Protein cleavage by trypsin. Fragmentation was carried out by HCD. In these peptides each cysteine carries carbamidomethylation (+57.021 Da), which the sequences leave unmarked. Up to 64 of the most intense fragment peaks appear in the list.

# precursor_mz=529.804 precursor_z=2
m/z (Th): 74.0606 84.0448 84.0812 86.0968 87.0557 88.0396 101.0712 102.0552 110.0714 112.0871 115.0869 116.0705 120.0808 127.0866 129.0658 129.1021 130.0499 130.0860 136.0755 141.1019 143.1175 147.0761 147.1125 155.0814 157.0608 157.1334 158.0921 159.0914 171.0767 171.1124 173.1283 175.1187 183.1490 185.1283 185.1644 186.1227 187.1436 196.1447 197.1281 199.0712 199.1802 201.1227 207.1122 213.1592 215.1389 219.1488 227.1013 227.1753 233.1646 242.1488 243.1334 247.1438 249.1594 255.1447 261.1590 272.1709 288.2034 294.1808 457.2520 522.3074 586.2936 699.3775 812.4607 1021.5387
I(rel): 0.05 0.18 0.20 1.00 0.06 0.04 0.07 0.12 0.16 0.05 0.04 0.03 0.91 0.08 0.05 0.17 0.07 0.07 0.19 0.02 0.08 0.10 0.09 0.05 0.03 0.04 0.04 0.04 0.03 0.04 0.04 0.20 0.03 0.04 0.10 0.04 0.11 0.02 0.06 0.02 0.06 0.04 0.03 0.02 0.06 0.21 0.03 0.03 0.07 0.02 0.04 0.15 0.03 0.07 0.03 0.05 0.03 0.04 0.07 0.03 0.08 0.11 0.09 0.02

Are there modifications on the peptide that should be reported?
The answer is no.

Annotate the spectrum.
ion	m/z
L/I immonium	86.0968
F immonium	120.0808
a(2)	219.1488
y(1)	175.1187
E-H2O immonium	84.0448
b(2)	247.1438
E immonium	102.0552
y(6)	699.3775
y(7)	812.4607
y(5)	586.2936
y(2)-NH3	255.1447
y(4)	457.2520
FL-CO internal	233.1646
LE-CO internal	215.1389
LL-CO internal	199.1802
N immonium	87.0557
R-NH3 immonium	112.0871
y(2)	272.1709
y(1)-NH3	158.0921
LE internal	243.1334
FL internal	261.1590
LL internal	227.1753

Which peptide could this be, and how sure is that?
VFLLEANPR (99%)

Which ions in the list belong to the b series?
b2.

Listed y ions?
y1, y2, y4, y5, y6 and y7.

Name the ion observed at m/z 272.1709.
Assignment for m/z 272.1709: y(2), i.e. the last 2 residues (PR), charge 1+.

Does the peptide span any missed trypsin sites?
Zero missed sites.